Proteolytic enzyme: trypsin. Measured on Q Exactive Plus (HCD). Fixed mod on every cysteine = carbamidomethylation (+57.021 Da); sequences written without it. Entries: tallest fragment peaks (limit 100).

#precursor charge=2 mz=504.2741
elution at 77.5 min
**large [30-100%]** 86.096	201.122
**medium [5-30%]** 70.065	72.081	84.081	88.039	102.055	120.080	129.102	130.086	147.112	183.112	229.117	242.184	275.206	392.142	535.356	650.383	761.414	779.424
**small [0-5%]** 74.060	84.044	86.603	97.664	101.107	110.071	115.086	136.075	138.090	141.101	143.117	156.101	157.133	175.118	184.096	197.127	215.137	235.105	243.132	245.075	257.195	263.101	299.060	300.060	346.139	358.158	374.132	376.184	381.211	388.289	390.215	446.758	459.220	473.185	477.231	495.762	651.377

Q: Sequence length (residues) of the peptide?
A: Number of residues: 8.

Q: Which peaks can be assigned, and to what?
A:
- y1, 147.112
- y2, 275.206
- y3, 388.289
- y5, 650.383
- y6, 779.424
- y6++, 390.215
- b2, 229.117
- b3, 358.158
- y1-H2O, 129.102
- y1-NH3, 130.086
- y2-H2O, 257.195
- y6-H2O, 761.414
- y6-H2O++, 381.211
- a1, 102.055
- a2, 201.122
- prec-NH3++, 495.762
- internal FN[Deamidated]-CO, 235.105
- internal IK, 242.184
- internal FN[Deamidated], 263.101
- internal EFN[Deamidated]-H2O, 374.132
- internal VEF, 376.184
- internal EFN[Deamidated], 392.142
- Imm-V, 72.081
- Imm-E-H2O, 84.044
- Imm-K-NH3, 84.081
- Imm-L/I, 86.096
- Imm-K, 101.107
- Imm-F, 120.080

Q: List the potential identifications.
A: EVEFN[Deamidated]IKK
ID confidence: probable
Lower-ranked matches: EVEN[Deamidated]FIKK [unlikely]
These differ by one swap of neighbours.

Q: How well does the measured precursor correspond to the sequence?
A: The mass error is +0.1 ppm, as the calculated m/z is 504.2740.

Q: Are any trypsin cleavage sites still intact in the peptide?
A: Missed sites: 1, after K7.

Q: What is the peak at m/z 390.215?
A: It is y6++ at m/z 390.215: the last 6 residues (EFNIKK), charge 2+.